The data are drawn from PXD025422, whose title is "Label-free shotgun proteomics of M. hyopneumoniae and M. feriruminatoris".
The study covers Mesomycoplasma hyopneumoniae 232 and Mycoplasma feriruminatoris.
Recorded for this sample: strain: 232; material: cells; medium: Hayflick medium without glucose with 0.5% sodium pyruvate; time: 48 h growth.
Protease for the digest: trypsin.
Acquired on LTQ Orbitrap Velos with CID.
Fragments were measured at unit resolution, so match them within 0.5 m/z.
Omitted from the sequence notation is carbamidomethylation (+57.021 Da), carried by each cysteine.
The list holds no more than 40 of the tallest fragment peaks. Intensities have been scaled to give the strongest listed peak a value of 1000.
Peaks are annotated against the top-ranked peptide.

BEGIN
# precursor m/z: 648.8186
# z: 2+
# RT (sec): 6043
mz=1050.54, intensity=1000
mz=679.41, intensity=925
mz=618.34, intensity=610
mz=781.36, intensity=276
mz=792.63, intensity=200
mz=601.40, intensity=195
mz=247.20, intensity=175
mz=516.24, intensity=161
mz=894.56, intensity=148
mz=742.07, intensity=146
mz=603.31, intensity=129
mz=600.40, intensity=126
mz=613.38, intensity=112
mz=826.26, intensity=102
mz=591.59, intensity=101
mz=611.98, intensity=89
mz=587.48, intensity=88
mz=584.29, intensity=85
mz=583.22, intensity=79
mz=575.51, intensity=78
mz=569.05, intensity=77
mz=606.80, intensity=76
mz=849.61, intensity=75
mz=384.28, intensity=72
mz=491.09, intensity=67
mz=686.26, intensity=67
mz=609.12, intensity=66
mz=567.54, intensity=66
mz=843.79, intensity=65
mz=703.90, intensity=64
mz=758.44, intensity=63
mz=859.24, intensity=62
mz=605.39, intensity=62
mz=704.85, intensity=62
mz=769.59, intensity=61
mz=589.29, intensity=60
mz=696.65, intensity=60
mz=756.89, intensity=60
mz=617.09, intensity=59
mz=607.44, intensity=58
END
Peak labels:
m/z 247.20: y2 +PM
m/z 516.24: y5 +LGV
m/z 679.41: y6 +Y
m/z 792.63: y7 +L
m/z 618.34: b6
m/z 781.36: b7 +Y
m/z 894.56: b8 +L
m/z 1050.54: b10 +GV
m/z 600.40: b6-18
m/z 601.40: b6-17
Peptide matches:
1) SNATMLYLGVPM (90%)
PTMs: none
Formula: C57H93N13O17S2
Precursor error: -2.1 ppm
Cleavages seen: 5 of 11
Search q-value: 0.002
Protein: Pyruvate dehydrogenase E1 component subunit alpha (pdhA, Q601D7)
Protein positions: 109-120
Organism: Mesomycoplasma hyopneumoniae
Peptide ends: one end was not made by the enzyme
Order not fixed by the main ion series: S1-M5, G9-V10, P11-M12